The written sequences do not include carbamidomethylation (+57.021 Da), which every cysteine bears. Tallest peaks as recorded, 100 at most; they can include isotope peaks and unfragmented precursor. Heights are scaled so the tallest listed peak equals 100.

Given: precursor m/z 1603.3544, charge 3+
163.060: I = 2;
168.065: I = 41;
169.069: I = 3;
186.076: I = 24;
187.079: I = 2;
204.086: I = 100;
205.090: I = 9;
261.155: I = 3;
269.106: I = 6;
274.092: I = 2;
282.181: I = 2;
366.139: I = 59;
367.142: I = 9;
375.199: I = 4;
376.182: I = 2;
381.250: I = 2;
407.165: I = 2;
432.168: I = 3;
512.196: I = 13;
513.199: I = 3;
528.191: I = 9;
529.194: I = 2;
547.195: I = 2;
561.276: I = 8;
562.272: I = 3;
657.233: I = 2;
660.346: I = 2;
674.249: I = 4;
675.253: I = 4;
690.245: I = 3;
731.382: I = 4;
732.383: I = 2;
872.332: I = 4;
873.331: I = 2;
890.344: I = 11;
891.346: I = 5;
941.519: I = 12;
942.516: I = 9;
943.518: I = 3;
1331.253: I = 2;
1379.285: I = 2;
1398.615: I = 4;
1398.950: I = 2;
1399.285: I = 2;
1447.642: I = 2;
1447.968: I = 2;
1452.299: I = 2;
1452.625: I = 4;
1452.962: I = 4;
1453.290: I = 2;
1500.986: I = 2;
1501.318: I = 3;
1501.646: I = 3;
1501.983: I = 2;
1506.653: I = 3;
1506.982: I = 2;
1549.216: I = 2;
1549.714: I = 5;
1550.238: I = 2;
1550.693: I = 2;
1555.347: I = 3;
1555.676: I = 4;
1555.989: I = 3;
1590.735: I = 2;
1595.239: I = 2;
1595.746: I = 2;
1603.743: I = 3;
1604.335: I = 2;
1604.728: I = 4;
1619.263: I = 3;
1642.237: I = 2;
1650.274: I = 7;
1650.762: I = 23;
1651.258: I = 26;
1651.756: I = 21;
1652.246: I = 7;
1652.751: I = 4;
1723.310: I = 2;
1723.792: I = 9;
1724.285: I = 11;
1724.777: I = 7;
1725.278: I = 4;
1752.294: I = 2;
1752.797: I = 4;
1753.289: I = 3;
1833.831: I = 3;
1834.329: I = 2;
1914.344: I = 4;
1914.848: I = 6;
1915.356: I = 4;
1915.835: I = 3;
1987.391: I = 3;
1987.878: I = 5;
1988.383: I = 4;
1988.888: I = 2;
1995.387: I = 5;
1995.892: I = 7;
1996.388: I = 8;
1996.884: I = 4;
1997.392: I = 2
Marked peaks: none
Candidate: unknown
Observed mass: 4807.041 Da

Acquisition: The enzyme used for digestion was trypsin. Peptides were fragmented with HCD.